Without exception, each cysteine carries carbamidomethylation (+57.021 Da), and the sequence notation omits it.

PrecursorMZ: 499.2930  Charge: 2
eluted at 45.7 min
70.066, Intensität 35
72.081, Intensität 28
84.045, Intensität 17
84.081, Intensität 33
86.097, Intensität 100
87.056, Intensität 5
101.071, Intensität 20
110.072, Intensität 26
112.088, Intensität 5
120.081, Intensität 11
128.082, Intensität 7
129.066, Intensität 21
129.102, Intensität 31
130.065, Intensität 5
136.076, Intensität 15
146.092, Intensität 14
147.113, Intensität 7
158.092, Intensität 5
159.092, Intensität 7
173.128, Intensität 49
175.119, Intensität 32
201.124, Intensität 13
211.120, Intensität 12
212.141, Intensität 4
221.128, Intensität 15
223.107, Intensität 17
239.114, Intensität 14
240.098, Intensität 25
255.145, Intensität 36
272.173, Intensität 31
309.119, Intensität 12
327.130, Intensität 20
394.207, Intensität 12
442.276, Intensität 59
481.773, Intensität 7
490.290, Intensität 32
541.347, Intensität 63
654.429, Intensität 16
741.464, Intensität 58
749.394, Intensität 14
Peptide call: QQSIVGIPR, 0.99
Modifications: none | Calculated mass: 996.5716 Da | Intensity explained: 71% | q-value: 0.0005 | Taxon: Dreissena polymorpha | Precursor neutral mass: 996.571 Da | Stretches of unproven order: G6-I7
Peak identities:
86.097,Imm-L/I
541.347,y5
442.276,y4
741.464,y7
173.128,int SI-CO
255.145,y2-NH3
70.066,Imm-P
490.290,p-H2O²⁺
175.119,y1
272.173,y2
72.081,Imm-V
240.098,b2-NH3
101.071,a1
327.130,b3-NH3
84.045,Imm-Q-NH3
654.429,y6
239.114,b2-H2O
201.124,int SI
112.088,Imm-R-NH3
158.092,y1-NH3

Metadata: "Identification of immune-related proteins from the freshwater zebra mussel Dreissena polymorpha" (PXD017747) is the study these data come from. Sampled organism(s): Dreissena polymorpha. Protease used: trypsin. The spectra were recorded on Q Exactive HF.